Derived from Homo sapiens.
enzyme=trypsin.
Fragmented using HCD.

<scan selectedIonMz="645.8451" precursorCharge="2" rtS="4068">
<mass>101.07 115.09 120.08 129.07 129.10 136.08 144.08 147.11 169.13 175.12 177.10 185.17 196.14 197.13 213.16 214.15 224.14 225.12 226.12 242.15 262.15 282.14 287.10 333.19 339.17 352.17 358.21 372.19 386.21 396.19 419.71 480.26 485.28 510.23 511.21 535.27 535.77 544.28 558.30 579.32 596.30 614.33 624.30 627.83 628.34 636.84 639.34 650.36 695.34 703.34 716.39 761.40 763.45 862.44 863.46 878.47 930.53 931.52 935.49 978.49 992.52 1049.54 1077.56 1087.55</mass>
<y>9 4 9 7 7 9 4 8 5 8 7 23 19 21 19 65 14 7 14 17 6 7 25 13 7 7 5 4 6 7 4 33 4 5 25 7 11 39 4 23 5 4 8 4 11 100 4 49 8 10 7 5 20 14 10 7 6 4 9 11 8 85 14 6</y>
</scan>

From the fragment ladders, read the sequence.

From precursor m/z 645.8451 and charge 2+, the neutral mass comes to 1289.676 Da.

y ladder, read from the C-terminal end, beginning with water plus a proton (19.018):
y1 175.12: +156.10 = R
y2 262.15: +87.03 = S
y3 333.19: +71.04 = A
y4 480.26: +147.07 = F
y5 579.32: +99.06 = V
y6 650.36: +71.04 = A
y7 763.45: +113.09 = L/I
y8 878.47: +115.02 = D
y9 935.49: +57.02 = G
y10 992.52: +57.03 = G
y11 1049.54: +57.02 = G
MH+ minus the last y ion: 241.14 = possibly L/I + Q (order not shown)

Result: <241.14>GGGDLAVFASR, incomplete where a mass is shown. L stands for leucine or isoleucine, which have the same mass.

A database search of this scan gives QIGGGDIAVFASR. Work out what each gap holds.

241.14: QI, 241.143 by calculation
Its calculated mass is 1289.673 Da, and the precursor gives 1289.676.

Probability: 0.99
Peak labels:
m/z 175.12: y1 +R
m/z 262.15: y2 +S
m/z 333.19: y3 +A
m/z 480.26: y4 +F
m/z 579.32: y5 +V
m/z 650.36: y6 +A
m/z 763.45: y7 +I
m/z 878.47: y8 +D
m/z 935.49: y9 +G
m/z 992.52: y10 +G
m/z 1049.54: y11 +G
m/z 242.15: b2 +QI
m/z 224.14: b2-H2O
m/z 225.12: b2-NH3
m/z 282.14: b3-NH3
m/z 339.17: b4-NH3
m/z 396.19: b5-NH3
m/z 510.23: b6-H2O
m/z 511.21: b6-NH3
m/z 624.30: b7-NH3
m/z 695.34: b8-NH3
m/z 101.07: a1
m/z 214.15: a2
m/z 636.84: p-H2O 2+
m/z 287.10: int(GGGD)
m/z 120.08: F immonium